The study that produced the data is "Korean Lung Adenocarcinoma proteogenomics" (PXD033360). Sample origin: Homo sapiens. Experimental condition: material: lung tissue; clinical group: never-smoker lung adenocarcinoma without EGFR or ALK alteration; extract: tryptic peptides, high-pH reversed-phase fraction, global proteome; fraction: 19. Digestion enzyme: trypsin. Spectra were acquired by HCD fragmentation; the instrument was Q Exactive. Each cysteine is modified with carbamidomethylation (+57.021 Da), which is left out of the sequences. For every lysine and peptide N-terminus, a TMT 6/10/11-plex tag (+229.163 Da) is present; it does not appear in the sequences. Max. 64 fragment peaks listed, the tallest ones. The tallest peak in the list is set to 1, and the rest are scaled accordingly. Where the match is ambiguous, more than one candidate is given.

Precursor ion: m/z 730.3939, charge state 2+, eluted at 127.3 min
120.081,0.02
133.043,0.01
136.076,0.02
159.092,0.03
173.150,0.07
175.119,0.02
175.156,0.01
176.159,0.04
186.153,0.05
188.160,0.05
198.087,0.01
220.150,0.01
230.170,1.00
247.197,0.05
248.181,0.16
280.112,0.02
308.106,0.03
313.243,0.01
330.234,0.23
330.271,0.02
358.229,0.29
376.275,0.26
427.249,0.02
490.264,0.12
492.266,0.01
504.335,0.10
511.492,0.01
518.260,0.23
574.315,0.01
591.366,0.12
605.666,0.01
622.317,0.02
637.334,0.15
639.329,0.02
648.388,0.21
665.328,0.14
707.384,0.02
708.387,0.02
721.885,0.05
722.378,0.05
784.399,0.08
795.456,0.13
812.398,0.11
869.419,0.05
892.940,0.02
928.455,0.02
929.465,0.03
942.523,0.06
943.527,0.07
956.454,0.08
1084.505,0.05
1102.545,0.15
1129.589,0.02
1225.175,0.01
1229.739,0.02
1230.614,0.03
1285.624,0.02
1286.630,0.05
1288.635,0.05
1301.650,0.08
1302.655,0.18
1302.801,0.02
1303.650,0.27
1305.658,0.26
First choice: QCFFGSQK - 99%
Chemical formula: C60[13C]8H104N14[15N]2O17S; Error: +2.6 ppm; Share of listed intensity explained: 65%; Backbone bonds with an ion: 7 of 7; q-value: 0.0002; Protein: Fibronectin type III domain-containing protein 3B (FNDC3B, Q53EP0); Residues: 427-434; Organism: Homo sapiens; Residues the ladder does not order: none
Peaks accounted for:
m/z 120.081: imm. F
m/z 133.043: imm. C(cam)
m/z 230.170: whole tag
m/z 280.112: internal CF-CO
m/z 308.106: internal CF
m/z 330.234: a1+
m/z 358.229: b1+
m/z 376.275: y1+
m/z 490.264: a2+
m/z 504.335: y2+
m/z 518.260: b2+
m/z 591.366: y3+
m/z 637.334: a3+
m/z 648.388: y4+
m/z 665.328: b3+
m/z 721.885: precursor-NH3++
m/z 784.399: a4+
m/z 795.456: y5+
m/z 812.398: b4+
m/z 869.419: b5+
m/z 928.455: a6+
m/z 942.523: y6+
m/z 943.527: y6+ isotope
m/z 956.454: b6+
m/z 1084.505: b7+